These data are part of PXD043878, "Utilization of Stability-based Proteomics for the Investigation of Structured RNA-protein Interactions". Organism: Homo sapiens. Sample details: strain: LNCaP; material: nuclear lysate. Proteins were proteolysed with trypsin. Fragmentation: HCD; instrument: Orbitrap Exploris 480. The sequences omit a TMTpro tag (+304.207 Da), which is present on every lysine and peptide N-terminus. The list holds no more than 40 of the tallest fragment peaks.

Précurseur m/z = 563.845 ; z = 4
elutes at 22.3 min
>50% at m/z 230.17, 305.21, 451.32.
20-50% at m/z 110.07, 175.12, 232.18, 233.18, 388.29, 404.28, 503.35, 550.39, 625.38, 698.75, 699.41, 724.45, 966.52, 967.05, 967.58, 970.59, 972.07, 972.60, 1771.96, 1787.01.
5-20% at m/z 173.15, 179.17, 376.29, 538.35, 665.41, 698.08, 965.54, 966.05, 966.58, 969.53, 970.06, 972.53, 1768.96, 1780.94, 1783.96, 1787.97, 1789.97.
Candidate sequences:
1. KSESDKDVK 0.90
Modifications: only the fixed ones
Molecular formula: C74[13C]28H174N16[15N]8O30
Theoretical neutral mass: 2251.3530 Da
Matched intensity: 17%
Cleavages seen: 3 of 8
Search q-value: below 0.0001
Species: Homo sapiens
Measured neutral mass: 2251.351 Da
Residues whose order the peaks leave open: K1-K6
Peak identities: 451.32 (y1 +K) | 550.39 (y2 +V) | 665.41 (y3 +D) | 305.21 (cleaved tag)